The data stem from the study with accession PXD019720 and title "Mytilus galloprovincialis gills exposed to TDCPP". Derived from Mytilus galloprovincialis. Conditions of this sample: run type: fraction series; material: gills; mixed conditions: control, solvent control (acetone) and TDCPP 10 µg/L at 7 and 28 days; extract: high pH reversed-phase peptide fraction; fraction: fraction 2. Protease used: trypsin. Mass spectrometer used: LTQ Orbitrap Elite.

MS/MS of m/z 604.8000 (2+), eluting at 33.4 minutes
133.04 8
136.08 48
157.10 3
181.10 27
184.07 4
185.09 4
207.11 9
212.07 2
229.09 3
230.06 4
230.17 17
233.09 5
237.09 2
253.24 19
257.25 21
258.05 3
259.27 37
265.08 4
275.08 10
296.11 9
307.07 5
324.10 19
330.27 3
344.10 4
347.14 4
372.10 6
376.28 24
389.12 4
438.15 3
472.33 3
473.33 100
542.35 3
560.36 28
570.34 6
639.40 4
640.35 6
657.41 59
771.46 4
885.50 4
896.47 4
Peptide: YC(cam)NNPSPK(tmt)
Confidence: very strong, 99%
Close rivals: none close
Mods: carbamidomethylation on C2 and a TMT 6/10/11-plex tag on K8
Elemental formula: C49[13C]4H82N13[15N]O16S
Theoretical neutral mass: 1207.5858 Da
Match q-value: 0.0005
Precursor neutral mass: 1207.585 Da
Residues whose order the peaks leave open: Y1-C2
Peak assignments:
376.28: y1 +K(tmt)
473.33: y2 +P
560.36: y3 +S
657.41: y4 +P
771.46: y5 +N
885.50: y6 +N
324.10: b2 +YC(cam)
438.15: b3 +N
542.35: y3-H2O
639.40: y4-H2O
296.11: a2
157.10: PS-CO internal
185.09: PS internal
229.09: NN internal
275.08: C(cam)N internal
389.12: C(cam)NN internal
133.04: immonium C(cam)
136.08: immonium Y
230.17: whole tag